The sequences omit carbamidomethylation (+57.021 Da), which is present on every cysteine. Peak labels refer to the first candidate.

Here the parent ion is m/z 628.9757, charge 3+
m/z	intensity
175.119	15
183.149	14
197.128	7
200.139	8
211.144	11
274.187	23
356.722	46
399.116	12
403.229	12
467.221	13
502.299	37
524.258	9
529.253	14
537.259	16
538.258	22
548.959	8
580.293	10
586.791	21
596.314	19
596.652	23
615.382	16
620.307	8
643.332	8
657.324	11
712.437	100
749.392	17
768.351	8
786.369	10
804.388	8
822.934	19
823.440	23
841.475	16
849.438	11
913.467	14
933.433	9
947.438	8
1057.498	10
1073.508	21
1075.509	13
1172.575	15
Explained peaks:
| m/z | ion |
|---|---|
| 175.119 | y1 +R |
| 274.187 | y2 +V |
| 403.229 | y3 +E |
| 502.299 | y4 +V |
| 615.382 | y5 +I |
| 712.437 | y6 +P |
| 356.722 | y6++ |
| 841.475 | y7 +E |
| 620.307 | b6 |
| 749.392 | y13-H3PO4++ |
| 822.934 | y14-H3PO4++ |
| 1075.509 | b10-H3PO4 |
| 538.258 | b10-H3PO4++ |
| 643.332 | b12-H3PO4++ |
| 596.314 | parent-H3PO4+++ |
| 183.149 | int. PI-CO |
| 211.144 | int. PI |
| 596.652 | parent-H3PO4+++ isotope |
| 823.440 | y14-H3PO4++ isotope |
Sequence: AAFSKDES[Phospho]KEPIVEVR
Posterior probability: 90%
Also possible: AAFS[Phospho]KDESKEPIVEVR - 5%
Positional isomers that this scan does not fully resolve.
Formula: C79H130N21O30P; Monoisotopic mass: 1883.9030 Da; Share of listed intensity explained: 64%; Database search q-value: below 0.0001; Organism: Mus musculus; Precursor neutral mass: 1883.905 Da; Residues whose order the peaks leave open: A1-D6, E7-K9

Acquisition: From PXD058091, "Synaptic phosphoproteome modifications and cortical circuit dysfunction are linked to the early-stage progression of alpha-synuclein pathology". The origin of the sample is Mus musculus. Sample conditions: strain: C57; material: sensorimotor cortex homogenate; treatment: monomeric alpha-synuclein (control); time: 3 months post-injection; extract: phosphopeptide enrichment (PolyMAC). The proteins underwent trypsin digestion. Instrument and fragmentation method: Orbitrap Fusion Lumos, HCD.